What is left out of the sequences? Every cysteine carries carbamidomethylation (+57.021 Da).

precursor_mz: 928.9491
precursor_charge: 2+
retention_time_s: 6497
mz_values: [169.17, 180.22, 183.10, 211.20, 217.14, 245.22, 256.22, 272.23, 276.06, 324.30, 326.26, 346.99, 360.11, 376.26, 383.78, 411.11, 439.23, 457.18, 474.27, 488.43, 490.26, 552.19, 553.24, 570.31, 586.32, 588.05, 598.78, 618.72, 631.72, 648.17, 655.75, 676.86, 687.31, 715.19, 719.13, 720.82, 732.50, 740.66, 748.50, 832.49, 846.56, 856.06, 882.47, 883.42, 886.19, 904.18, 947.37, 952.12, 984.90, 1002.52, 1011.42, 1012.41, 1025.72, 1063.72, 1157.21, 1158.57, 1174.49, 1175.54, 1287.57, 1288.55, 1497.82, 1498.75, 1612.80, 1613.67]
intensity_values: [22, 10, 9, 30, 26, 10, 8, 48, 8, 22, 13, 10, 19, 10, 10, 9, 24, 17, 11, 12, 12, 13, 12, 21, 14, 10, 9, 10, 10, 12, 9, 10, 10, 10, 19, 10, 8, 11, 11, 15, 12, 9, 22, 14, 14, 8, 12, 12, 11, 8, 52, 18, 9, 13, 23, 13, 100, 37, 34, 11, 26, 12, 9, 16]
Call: LMDPLLYEYAGTW(+31.99)PR (prob. 90%)
Chemical formula: C86H125N19O25S
Share of listed intensity explained: 52%
Measured neutral mass: 1855.884 Da
Stretches of unproven order: L1-M2, Y9-A10, G11-T12, P14-R15
Explained peaks:
y9 1174.49
y8 1011.42
y2 272.23
y9 13C 1175.54
y10 1287.57
y12 1497.82
a2 217.14
b4-H2O 439.23
y7 882.47
b5 570.31
b3 360.11
y8 13C 1012.41
b4 457.18
y7 13C 883.42
b5-H2O 552.19
y5 648.17
b7 846.56
y12 13C 1498.75
y3 490.26
y10 13C 1288.55
b2 245.22
y13 1612.80

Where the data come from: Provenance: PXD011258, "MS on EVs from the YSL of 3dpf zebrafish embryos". The sample material stems from Danio rerio. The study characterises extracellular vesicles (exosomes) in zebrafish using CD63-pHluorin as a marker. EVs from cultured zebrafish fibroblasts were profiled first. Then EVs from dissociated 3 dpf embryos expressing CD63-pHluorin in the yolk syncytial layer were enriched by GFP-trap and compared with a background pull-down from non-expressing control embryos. Experimental condition: material: extracellular vesicles. The proteins had been digested by trypsin. The instrument in this experiment was LTQ Orbitrap; ions were fragmented by HCD. Low-resolution MS/MS; allow 0.5 m/z on fragment masses.